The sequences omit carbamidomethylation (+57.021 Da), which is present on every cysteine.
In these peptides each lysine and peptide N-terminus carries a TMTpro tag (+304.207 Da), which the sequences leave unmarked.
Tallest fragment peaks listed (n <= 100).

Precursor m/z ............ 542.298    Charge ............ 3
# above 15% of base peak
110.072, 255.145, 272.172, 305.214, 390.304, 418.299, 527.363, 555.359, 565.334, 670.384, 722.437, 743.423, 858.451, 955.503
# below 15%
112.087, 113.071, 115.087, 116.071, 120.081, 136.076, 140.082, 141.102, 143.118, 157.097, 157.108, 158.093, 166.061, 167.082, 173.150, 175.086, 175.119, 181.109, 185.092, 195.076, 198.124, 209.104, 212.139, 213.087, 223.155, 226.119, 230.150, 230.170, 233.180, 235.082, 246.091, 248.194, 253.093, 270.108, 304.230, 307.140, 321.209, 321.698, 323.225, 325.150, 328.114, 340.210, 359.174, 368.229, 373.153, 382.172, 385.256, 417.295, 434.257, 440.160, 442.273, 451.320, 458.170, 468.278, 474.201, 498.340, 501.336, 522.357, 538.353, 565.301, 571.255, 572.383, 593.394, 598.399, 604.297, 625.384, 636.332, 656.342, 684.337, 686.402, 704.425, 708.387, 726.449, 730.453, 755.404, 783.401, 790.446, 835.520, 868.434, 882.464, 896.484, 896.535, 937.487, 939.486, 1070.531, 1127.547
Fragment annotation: 175.119 y1+ +R; 272.172 y2+ +P; 385.256 y3+ +I; 498.340 y4+ +I; 686.402 y6+ +MG; 743.423 y7+ +G; 858.451 y8+ +D; 955.503 y9+ +P; 604.297 y11++ +HD; 418.299 b1+ +L; 555.359 b2+ +H; 670.384 b3+ +D; 882.464 b5+ +PD; 939.486 b6+ +G; 1070.531 b7+ +M; 1127.547 b8+ +G; 157.108 y1-H2O+; 158.093 y1-NH3+; 255.145 y2-NH3+; 368.229 y3-NH3+; 937.487 y9-H2O+; 390.304 a1+; 527.363 a2+; 185.092 internal DP-CO; 213.087 internal DP; 246.091 internal GMG; 253.093 internal HD; 270.108 internal PDG; 328.114 internal DPD; 359.174 internal GMGI; 458.170 internal PDGMG; 571.255 internal PDGMGI; 110.072 immonium H; 112.087 immonium R-NH3; 305.214 intact tag
Match: LHDPDGMGIIPR
Certainty: secure, 99%
Mods: only the fixed ones
Theoretical neutral mass: 1623.8728 Da
Bonds covered: 11 of 11
Protein: Kinesin-like protein (KIF5B, A0A9F2R9D9)
Protein positions: 99-110
Species: Python bivittatus
Precursor neutral mass: 1623.872 Da
Residues the ladder does not order: none

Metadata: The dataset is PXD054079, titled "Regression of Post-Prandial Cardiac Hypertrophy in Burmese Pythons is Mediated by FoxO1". Source species: Python bivittatus. Experimental condition: material: heart ventricle tissue; mixed: pooled feeding timepoints (TMT multiplex). The protease used was trypsin. Which instrument? Q Exactive HF-X. Peaks come from MaxQuant's processed lists, in which most multiply charged fragments are given as 1+.